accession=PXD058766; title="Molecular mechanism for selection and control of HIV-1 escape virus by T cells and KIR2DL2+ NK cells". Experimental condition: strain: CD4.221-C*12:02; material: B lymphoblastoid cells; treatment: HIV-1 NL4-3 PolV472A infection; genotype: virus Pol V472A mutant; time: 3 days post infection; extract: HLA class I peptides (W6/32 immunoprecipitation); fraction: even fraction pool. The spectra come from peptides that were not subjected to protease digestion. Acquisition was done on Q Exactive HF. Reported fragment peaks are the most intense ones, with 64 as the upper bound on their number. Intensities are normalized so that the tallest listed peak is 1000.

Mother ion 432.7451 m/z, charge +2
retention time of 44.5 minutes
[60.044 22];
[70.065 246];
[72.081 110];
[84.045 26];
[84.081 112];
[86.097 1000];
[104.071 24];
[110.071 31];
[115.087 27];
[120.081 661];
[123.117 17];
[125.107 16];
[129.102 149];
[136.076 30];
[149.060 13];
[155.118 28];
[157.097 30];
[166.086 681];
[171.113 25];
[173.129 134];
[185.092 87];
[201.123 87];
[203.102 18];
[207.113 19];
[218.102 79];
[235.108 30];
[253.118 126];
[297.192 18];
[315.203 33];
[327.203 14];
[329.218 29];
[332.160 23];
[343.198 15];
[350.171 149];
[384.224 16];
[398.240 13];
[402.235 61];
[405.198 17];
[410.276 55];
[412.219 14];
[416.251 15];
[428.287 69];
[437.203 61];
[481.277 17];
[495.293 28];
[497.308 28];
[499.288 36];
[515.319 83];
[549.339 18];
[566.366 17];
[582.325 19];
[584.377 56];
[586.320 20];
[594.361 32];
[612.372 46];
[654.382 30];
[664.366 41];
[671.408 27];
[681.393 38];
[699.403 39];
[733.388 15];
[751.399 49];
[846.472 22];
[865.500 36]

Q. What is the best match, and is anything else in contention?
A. LSKVSPSF (confidence 0.99)

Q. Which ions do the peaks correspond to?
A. 60.044: imm S | 70.065: imm P | 72.081: imm V | 84.081: imm K-17 | 86.097: imm L/I | 120.081: imm F | 157.097: internal-SP-28 | 166.086: y1 | 173.129: a2 | 185.092: internal-SP | 201.123: b2 | 235.108: y2-18 | 253.118: y2 | 297.192: internal-SKV-18 | 315.203: internal-SKV | 329.218: b3 | 332.160: y3-18 | 350.171: y3 | 402.235: internal-SKVS | 410.276: b4-18 | 428.287: b4 | 437.203: y4 | 497.308: b5-18 | 515.319: b5 | 584.377: a6 | 594.361: b6-18 | 612.372: b6 | 664.366: y6 | 671.408: a7 | 681.393: b7-18 | 699.403: b7 | 733.388: y7-18 | 751.399: y7